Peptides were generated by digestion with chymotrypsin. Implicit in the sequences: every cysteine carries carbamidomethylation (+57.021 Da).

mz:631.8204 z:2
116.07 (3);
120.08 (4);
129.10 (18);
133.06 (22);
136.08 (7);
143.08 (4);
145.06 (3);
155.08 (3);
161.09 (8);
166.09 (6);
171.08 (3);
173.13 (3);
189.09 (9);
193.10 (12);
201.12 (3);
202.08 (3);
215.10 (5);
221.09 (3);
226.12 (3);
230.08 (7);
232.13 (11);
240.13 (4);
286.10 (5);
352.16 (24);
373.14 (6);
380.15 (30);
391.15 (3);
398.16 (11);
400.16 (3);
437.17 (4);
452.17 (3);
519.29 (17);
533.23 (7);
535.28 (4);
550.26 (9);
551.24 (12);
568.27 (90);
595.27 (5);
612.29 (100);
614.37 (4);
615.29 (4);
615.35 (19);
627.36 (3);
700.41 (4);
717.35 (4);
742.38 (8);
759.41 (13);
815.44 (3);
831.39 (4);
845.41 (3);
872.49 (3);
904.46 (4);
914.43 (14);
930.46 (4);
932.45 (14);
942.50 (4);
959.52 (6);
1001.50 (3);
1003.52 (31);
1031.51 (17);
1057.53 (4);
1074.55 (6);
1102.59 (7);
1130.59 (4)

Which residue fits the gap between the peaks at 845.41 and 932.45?
The spacing comes out at 87.04. That corresponds to serine (S), residue mass 87.03.

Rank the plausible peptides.
TSDSIGRQSVVN
Estimated confidence: very strong

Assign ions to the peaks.
a10 1003.52, y1 133.06, b10 1031.51, b9-H2O 914.43, b9 932.45, y7 759.41, y2 232.13, b2 189.09, y7-NH3 742.38, a2 161.09, a11 1102.59, y10 1074.55, b4-H2O 373.14, y9 959.52, b3-H2O 286.10, y2-NH3 215.10, b7 717.35, y10-NH3 1057.53, y9-NH3 942.50, b11 1130.59, b4 391.15, b8 845.41, b2-H2O 171.08, y8 872.49